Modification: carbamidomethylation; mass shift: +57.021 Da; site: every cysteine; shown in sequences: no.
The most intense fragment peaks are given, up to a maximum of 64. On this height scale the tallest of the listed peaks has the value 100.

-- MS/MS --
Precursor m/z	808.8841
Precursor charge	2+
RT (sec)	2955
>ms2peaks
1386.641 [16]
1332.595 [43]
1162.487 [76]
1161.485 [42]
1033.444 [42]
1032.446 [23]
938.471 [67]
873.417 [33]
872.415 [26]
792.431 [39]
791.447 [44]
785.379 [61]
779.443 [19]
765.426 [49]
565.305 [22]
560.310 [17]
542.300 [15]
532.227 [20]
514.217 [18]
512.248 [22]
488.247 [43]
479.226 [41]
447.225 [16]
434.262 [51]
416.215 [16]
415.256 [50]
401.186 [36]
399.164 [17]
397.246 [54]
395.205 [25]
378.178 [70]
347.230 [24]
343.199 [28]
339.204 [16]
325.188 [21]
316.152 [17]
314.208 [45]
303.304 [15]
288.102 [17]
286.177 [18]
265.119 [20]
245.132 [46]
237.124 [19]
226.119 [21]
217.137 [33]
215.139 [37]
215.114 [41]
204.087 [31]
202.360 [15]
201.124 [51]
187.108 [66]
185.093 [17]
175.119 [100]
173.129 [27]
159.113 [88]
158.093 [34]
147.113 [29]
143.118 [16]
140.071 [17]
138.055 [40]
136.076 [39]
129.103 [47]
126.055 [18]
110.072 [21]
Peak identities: 175.119 [y1], 488.247 [y4], 785.379 [y7], 872.415 [y8], 1032.446 [y9], 1161.485 [y10], 187.108 [b2], 286.177 [b3], 343.199 [b4], 158.093 [y1-17], 325.188 [b4-18], 159.113 [a2]
Candidates, best first:
#1 SVVGIECSPAESPER, probability 0.99
Modified residues: only the fixed ones
Elemental formula: C66H109N19O26S
Bonds covered: 9 of 14
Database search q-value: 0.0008
Precursor neutral mass: 1615.754 Da

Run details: The sample was taken from Mus musculus. Sample conditions: strain: C57BL/6J; material: isolated lung alveolar type 2 cells; genotype: Sftpc I73T knock-in with Emc3 deletion in AT2 cells (I73T/CreERT;Emc3 flox/flox). The peptides result from digestion with trypsin. The fragmentation method was HCD, and the measurements were made on Q Exactive HF.